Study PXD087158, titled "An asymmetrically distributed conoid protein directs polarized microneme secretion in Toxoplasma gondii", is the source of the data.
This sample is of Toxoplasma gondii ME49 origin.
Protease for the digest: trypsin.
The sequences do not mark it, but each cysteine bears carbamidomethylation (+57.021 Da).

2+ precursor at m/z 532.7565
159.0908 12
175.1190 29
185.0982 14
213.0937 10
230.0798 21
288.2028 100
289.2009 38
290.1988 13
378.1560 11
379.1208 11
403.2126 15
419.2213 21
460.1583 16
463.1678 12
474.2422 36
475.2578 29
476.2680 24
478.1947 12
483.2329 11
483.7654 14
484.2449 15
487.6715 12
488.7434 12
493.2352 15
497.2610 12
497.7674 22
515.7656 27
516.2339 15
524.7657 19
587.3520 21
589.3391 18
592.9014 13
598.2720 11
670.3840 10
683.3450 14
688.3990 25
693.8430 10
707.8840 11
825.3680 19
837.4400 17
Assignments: 175.1190 is y1; 288.2028 is y2; 587.3520 is y5; 688.3990 is y6; 230.0798 is b2; 670.3840 is y6-H2O
Top candidate: DNM[+15.9949]TLADIR, probability 99%
Elemental formula: C42H73N13O17S
Error: +1.5 ppm
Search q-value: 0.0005
Source protein: STEEP1 domain-containing protein (TGME49_269410, S8EY60)
Observed mass: 1063.498 Da